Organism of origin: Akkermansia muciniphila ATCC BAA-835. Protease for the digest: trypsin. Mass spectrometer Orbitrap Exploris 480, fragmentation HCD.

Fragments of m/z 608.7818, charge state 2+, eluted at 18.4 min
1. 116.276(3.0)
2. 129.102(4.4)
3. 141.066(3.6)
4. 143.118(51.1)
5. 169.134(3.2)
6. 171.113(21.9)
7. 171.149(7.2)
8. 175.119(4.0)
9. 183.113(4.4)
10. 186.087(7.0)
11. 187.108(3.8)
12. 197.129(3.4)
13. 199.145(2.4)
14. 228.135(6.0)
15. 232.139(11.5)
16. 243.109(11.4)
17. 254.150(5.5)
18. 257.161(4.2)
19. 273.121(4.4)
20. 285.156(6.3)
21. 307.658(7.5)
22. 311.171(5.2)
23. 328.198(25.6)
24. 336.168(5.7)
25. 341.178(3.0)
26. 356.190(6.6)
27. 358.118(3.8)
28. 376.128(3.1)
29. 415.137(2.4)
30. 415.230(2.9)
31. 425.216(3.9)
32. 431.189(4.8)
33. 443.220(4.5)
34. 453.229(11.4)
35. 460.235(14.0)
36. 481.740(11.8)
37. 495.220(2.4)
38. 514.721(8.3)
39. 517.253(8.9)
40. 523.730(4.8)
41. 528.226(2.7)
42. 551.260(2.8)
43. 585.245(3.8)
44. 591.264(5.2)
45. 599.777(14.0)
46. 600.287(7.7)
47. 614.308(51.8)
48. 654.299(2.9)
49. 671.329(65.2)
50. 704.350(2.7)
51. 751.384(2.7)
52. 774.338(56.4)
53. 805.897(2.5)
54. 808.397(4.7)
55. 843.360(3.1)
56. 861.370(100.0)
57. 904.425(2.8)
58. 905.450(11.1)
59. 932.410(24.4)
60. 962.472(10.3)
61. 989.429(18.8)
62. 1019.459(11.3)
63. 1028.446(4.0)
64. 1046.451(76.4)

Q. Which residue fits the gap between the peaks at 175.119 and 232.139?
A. Subtraction gives 57.020, which matches the residue mass of glycine (G) (57.021).

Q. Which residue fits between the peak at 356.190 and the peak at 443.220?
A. Measured gap 87.030 versus residue mass 87.032: a match to serine (S).

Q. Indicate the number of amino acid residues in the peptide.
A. A total of 14 residues.

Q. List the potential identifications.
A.
1. GLGGASCGPGPMGR 99%

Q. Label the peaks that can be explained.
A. 175.119 y1, 232.139 y2, 460.235 y4, 517.253 y5, 614.308 y6, 671.329 y7, 336.168 y7 2+, 774.338 y8, 861.370 y9, 431.189 y9 2+, 932.410 y10, 989.429 y11, 495.220 y11 2+, 1046.451 y12, 523.730 y12 2+, 171.113 b2, 228.135 b3, 285.156 b4, 356.190 b5, 443.220 b6, 654.299 y7-NH3, 843.360 y9-H2O, 1028.446 y12-H2O, 514.721 y12-H2O 2+, 425.216 b6-H2O, 528.226 b7-H2O, 585.245 b8-H2O, 143.118 a2, 257.161 a4, 328.198 a5, 415.230 a6, 599.777 precursor-H2O 2+, 186.087 internal GGA, 273.121 internal GGAS
Likely co-fragmented peptide: VVDAEIVDDDK, charge 2, m/z 609.30; its peaks: 199.145 b2, 591.264 y5, 704.350 y6, 904.425 y8, 1019.459 y9